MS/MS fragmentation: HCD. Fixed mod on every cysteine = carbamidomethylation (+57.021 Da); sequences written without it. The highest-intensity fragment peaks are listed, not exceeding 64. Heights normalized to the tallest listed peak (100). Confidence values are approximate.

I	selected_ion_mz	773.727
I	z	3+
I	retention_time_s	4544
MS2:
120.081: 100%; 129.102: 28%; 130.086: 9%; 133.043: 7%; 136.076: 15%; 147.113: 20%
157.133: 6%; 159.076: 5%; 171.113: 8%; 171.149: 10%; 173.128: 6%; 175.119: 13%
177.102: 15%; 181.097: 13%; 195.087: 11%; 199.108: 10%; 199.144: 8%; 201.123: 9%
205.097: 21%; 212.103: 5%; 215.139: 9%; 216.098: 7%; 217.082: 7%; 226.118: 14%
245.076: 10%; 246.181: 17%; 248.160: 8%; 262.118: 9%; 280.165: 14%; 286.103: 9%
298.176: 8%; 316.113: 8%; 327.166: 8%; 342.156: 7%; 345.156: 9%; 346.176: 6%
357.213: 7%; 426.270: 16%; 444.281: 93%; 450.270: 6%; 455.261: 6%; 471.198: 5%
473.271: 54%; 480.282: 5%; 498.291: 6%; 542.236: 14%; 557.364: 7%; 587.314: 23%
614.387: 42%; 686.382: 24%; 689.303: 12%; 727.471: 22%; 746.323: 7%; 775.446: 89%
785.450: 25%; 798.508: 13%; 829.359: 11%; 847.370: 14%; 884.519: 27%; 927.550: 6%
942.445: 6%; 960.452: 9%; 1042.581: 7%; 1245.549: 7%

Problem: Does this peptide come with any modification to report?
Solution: Negative.

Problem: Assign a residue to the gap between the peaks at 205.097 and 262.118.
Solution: The distance between the peaks is 57.021, which fits the residue mass of glycine (G), 57.021.

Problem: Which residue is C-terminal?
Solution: K = lysine.

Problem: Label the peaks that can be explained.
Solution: 147.11 = y1, 246.18 = y2, 444.28 = y4, 557.36 = y5, 614.39 = y6, 727.47 = y7, 798.51 = y8, 927.55 = y9, 1042.58 = y10, 205.10 = b2, 262.12 = b3, 129.10 = y1-H2O, 130.09 = y1-NH3, 426.27 = y4-H2O, 345.16 = b4-H2O, 177.10 = a2, 216.10 = internal-GGT, 280.17 = internal-PTV-H2O, 298.18 = internal-PTV, 316.11 = internal-DEA, 120.08 = imm F

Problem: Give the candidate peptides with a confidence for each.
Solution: {"FGGTQSLHTNSFDEALGLPTVK": "99%"}
Probable co-eluting peptide: GHFEAFGTLTDCVVVVNPQTK (3+), giving 195.09 = b2, 248.16 = y2, 342.16 = b3, 471.20 = b4, 473.27 = y4, 542.24 = b5, 587.31 = y5, 686.38 = y6, 689.30 = b6, 746.32 = b7, 785.45 = y7, 847.37 = b8, 884.52 = y8, 960.45 = b9